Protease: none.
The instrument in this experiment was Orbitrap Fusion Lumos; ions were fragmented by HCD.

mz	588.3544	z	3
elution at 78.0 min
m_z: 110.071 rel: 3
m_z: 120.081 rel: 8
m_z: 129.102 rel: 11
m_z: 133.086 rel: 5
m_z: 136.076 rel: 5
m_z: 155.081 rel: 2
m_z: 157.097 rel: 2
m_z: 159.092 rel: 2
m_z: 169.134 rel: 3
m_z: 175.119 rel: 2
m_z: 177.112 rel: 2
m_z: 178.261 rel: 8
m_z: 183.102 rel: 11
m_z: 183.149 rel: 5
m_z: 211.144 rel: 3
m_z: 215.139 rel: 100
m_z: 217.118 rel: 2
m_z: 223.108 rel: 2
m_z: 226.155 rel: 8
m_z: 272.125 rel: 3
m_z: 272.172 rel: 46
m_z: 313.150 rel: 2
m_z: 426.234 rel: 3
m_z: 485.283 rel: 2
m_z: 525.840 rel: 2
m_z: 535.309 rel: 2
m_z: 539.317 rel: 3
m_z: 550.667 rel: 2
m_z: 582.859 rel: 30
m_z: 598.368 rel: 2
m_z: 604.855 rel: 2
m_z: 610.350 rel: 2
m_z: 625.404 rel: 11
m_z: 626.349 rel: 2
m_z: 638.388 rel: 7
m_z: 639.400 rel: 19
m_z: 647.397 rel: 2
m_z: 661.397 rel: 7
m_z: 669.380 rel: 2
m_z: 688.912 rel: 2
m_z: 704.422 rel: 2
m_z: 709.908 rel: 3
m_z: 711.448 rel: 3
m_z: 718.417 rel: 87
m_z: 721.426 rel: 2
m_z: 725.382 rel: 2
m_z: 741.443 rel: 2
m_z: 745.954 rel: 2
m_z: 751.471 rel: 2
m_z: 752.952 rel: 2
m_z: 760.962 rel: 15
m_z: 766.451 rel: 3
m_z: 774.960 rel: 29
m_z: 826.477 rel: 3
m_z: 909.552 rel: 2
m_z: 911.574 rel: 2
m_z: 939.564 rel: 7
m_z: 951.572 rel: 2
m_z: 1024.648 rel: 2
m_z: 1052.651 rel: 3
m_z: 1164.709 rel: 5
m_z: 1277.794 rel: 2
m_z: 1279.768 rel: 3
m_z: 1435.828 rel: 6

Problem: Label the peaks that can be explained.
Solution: 215.14 -> y2 +PV; 157.10 -> b2 +VG; 272.13 -> b3 +D; 725.38 -> b7; 604.86 -> b11²⁺; 661.40 -> b12²⁺ +L; 1435.83 -> b13 +N; 718.42 -> b13²⁺; 774.96 -> b14²⁺ +I; 638.39 -> y6-H2O; 709.91 -> b13-NH3²⁺; 766.45 -> b14-NH3²⁺; 129.10 -> a2; 183.15 -> internal IP-CO; 211.14 -> internal IP; 226.16 -> internal PK; 485.28 -> internal RTLN

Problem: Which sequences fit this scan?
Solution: {"VGDPKIDLIRTLNIPV": "very high"}

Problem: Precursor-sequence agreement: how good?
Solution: That is an error of +3.5 ppm, since the calculated m/z is 588.3524.

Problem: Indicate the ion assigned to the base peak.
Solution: m/z: 215.139 | Ion: y2 | Description: the last 2 residues (PV), charge 1+